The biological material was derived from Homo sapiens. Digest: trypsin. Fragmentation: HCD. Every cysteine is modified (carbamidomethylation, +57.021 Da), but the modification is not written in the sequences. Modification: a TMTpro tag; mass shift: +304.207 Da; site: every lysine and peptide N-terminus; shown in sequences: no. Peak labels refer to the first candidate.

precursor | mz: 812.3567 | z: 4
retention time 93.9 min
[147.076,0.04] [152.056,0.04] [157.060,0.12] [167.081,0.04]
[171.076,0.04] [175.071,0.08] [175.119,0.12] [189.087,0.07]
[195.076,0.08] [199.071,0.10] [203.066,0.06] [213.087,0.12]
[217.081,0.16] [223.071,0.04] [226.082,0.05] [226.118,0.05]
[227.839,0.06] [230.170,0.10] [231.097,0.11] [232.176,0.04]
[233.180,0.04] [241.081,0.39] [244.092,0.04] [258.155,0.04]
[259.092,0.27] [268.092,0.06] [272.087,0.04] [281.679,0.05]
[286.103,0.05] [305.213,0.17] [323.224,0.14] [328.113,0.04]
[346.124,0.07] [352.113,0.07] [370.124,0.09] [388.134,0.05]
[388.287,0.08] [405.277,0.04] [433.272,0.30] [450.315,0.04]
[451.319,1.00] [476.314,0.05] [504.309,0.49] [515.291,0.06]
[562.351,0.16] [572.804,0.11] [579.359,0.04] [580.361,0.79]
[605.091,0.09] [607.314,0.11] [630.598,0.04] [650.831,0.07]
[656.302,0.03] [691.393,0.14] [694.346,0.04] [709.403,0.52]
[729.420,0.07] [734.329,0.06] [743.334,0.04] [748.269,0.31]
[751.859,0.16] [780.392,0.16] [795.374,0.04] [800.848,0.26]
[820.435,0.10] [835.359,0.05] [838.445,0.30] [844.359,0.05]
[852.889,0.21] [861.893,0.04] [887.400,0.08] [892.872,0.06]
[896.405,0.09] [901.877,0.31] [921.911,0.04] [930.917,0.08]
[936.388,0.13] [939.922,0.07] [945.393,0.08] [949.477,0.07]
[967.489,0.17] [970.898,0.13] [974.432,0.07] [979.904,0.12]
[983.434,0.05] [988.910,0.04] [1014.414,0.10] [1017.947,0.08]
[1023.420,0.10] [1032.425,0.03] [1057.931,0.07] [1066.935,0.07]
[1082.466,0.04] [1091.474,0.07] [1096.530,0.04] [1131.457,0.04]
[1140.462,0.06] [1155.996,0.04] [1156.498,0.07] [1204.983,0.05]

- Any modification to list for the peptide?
  Yes, it has phosphorylation on S9.

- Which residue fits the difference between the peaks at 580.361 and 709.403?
  The gap amounts to 129.042; the matching residue is glutamate (E) at residue mass 129.043.

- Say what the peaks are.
  y1 +K: 451.32
y2 +E: 580.36
y3 +E: 709.40
y4 +E: 838.45
y5 +E: 967.49
y6 +E: 1096.53
b1 +Q: 433.27
b2 +A: 504.31
b4 +PQ: 729.42
b7^2+ +GSR: 515.29
b8^2+ +D: 572.80
b9^2+ +S(ph): 656.30
b11^2+ +SS: 743.33
b12^2+ +D: 800.85
b13^2+ +S: 844.36
b14^2+ +D: 901.88
b15^2+ +S: 945.39
b16^2+ +S: 988.91
b17^2+ +S: 1032.43
b19^2+ +SE: 1140.46
b20^2+ +E: 1204.98
y2-H2O: 562.35
y2-H2O^2+: 281.68
y3-H2O: 691.39
y4-H2O: 820.44
y5-H2O: 949.48
b9-H3PO4^2+: 607.31
b10-H3PO4^2+: 650.83
b11-H3PO4^2+: 694.35
b11-H2O^2+: 734.33
b12-H3PO4^2+: 751.86
b13-H3PO4^2+: 795.37
b13-H2O^2+: 835.36
b14-H3PO4^2+: 852.89
b14-H2O^2+: 892.87
b15-H3PO4^2+: 896.41
b15-H2O^2+: 936.39
b16-H3PO4^2+: 939.92
b16-H2O^2+: 979.90
b17-H3PO4^2+: 983.43
b17-H2O^2+: 1023.42
b18-H2O^2+: 1066.94
b19-H3PO4^2+: 1091.47
b19-H2O^2+: 1131.46
b20-H3PO4^2+: 1156.00
a1: 405.28
a2: 476.31
internal-SS-CO: 147.08
internal-SS-H2O: 157.06
internal-SS: 175.07
internal-SE-CO: 189.09
internal-SE-H2O: 199.07
internal-SD: 203.07
internal-SE: 217.08
internal-PQ: 226.12
internal-EE-CO: 231.10
internal-EE-H2O: 241.08
internal-EE: 259.09
internal-SEE-H2O: 328.11
internal-SEE: 346.12
internal-EEE-H2O: 370.12
internal-EEE: 388.13
cleaved tag: 305.21
b20-H3PO4^2+ isotope: 1156.50

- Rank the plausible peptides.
  QAPQGSRDS(ph)SSDSDSSSSEEEEEK
Posterior probability: 90%

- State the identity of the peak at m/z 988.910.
  At m/z 988.910 the ion is b16^2+, which denotes the first 16 residues (QAPQGSRDSSSDSDSS), charge 2+.